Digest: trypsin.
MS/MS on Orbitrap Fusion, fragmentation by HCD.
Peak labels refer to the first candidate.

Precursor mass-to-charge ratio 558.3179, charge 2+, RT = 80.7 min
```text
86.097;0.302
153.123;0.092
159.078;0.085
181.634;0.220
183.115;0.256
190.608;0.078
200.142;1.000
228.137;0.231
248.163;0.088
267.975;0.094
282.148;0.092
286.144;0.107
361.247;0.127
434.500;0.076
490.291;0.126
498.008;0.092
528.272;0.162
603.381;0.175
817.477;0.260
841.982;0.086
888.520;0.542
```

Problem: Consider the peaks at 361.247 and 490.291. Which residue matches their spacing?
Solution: They sit 129.044 apart, and that matches glutamate (E) (residue mass 129.043).

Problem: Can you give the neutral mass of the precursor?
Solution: 1114.621 Da, calculated as (m/z − 1.00728) × 2.

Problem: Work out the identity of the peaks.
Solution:
248.163 → y2 +TK
361.247 → y3 +I
490.291 → y4 +E
603.381 → y5 +I
817.477 → y7 +DV
888.520 → y8 +A
228.137 → b2 +NL
282.148 → b3-NH3
200.142 → a2
286.144 → int(ADV)
86.097 → immonium L/I

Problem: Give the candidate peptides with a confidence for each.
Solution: NLADVIEITK, probability 0.99

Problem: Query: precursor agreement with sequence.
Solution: A theoretical m/z of 558.3190 puts the error at -1.9 ppm.